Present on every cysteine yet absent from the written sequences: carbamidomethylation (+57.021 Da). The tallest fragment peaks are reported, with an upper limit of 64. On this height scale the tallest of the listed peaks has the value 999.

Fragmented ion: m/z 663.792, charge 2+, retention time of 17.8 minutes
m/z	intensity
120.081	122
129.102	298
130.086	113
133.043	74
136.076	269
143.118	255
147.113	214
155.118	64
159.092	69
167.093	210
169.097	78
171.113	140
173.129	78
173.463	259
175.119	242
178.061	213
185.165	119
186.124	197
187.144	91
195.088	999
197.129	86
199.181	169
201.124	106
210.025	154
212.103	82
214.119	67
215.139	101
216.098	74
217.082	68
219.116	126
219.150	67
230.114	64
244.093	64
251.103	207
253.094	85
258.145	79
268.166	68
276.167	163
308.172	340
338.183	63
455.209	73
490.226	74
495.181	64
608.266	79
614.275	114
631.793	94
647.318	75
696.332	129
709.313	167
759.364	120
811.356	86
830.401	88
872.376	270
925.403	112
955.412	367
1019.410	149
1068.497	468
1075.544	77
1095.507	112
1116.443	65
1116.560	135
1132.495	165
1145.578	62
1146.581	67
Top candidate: GHLM[Oxidation]YTLCCR
Assignment confidence: 99%
Competing matches: none found
Mods: oxidation on M4
Chemical formula: C54H87N17O16S3
Intensity explained: 42%
Backbone bonds with an ion: 7 of 9
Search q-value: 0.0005
Observed mass: 1325.569 Da
Peak labels:
  175.119 y1
  495.181 y3
  608.266 y4
  709.313 y5
  872.376 y6
  1019.410 y7
  1132.495 y8
  195.088 b2
  308.172 b3
  455.209 b4
  955.412 y7-CH4SO
  1068.497 y8-CH4SO
  167.093 a2
  631.793 parent-CH4SO++
  133.043 immonium C(cam)
  136.076 immonium Y

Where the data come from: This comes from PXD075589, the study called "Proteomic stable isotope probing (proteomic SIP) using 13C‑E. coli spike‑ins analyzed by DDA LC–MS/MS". Fecal and culture pellets lysed in SDS/DTT with sonication, TCA/acetone precipitation, urea resolubilisation, iodoacetamide alkylation, FASP trypsin digestion, desalting; spike-in mixes analysed by nanoLC-MS/MS (XSelect CSH C18) on Orbitrap Fusion in DDA mode. The sample: organism: mouse gut microbiome with Escherichia coli spike-in; material: feces peptides spiked with E. coli peptides; treatment: 13C-labeled E. coli peptide spike-in; dose: 2 atom% 13C. Digestion: trypsin. Instrument: Orbitrap Fusion; fragmentation: HCD.